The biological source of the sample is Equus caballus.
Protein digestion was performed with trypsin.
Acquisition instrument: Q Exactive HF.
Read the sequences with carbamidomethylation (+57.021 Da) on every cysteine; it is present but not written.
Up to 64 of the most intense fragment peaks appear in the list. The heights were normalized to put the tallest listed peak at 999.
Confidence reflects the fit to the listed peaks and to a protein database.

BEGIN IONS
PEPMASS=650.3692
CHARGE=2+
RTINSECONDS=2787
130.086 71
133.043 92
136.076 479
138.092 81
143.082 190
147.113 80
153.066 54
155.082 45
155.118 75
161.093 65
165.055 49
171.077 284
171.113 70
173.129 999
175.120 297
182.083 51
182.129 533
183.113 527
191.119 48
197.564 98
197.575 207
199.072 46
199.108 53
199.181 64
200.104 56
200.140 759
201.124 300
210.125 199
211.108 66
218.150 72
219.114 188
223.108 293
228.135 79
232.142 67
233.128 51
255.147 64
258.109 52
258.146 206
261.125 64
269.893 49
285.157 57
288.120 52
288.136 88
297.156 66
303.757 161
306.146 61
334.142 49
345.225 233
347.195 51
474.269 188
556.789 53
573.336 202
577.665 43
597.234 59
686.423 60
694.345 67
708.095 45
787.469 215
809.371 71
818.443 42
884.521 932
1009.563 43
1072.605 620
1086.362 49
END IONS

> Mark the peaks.
175.120 (y1 +R); 232.142 (y2 +G); 345.225 (y3 +I); 474.269 (y4 +E); 573.336 (y5 +V); 686.423 (y6 +L); 787.469 (y7 +T); 884.521 (y8 +P); 1072.605 (y10 +ST); 228.135 (b2 +QV); 210.125 (b2-H2O); 211.108 (b2-NH3); 297.156 (b3-H2O); 200.140 (a2)

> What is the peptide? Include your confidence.
1) QVSTPTLVEIGR	confident, 99%

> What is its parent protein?
Albumin (ALB, P35747), residues 440 to 451.

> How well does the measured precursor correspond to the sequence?
The m/z calculates to 650.3670, so the error is +3.4 ppm.